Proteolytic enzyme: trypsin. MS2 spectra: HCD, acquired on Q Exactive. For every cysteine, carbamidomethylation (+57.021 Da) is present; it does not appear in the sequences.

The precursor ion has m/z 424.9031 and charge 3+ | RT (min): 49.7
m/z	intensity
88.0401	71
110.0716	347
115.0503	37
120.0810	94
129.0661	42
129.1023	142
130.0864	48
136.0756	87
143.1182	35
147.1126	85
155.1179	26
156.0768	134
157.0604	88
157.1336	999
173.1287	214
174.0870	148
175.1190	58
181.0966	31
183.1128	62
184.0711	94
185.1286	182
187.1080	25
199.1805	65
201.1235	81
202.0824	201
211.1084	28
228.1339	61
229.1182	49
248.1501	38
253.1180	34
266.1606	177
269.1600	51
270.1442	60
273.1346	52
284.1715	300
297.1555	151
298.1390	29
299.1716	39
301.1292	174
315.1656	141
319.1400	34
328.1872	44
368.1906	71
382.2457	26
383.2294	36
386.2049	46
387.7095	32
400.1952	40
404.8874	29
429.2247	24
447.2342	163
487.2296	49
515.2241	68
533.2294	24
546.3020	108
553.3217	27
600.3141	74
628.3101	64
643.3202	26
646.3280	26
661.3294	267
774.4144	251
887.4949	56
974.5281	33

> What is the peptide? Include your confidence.
SLNALISEAQAR (0.98)

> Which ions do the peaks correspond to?
  173.1287 a2
  175.1190 y1
  183.1128 b2-18
  201.1235 b2
  297.1555 b3-18
  298.1390 b3-17
  299.1716 LNA internal
  315.1656 b3
  368.1906 b4-18
  386.2049 b4
  387.7095 y7^2+
  643.3202 y6-18
  661.3294 y6
  774.4144 y7
  887.4949 y8